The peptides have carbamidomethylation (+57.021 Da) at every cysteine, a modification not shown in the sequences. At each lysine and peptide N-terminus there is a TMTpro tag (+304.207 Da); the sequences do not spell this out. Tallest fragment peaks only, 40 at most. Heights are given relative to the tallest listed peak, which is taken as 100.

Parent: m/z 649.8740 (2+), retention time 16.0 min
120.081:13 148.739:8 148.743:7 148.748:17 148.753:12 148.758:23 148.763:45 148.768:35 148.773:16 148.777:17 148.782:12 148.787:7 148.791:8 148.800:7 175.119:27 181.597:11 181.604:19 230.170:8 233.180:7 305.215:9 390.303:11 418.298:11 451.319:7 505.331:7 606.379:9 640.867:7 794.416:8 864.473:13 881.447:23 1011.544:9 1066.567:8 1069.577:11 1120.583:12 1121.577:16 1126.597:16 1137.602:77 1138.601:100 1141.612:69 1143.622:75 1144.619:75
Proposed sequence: ISTNGSFIR
Confidence: near certain
Not ruled out: n/a
PTMs: only the fixed ones; Elemental formula: C51[13C]7H96N14[15N]2O17; Precursor mass error: +1.5 ppm; Intensity explained: 17%; Bonds covered: 6 of 8; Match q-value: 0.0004; Neutral mass: 1297.733 Da; Order not fixed by the main ion series: N4-S6
Ion assignments:
175.119  y1+
794.416  y7+
881.447  y8+
418.298  b1+
505.331  b2+
606.379  b3+
864.473  b6+
1011.544  b7+
390.303  a1+
640.867  prec-H2O++
120.081  Imm-F
305.215  cleaved tag

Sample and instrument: The sample material stems from Mus musculus. Sample conditions: multiplex: pooled TMTpro-16plex channels of mixed experimental conditions. enzyme=trypsin. Instrument used: Orbitrap Eclipse. Fragmentation used: HCD.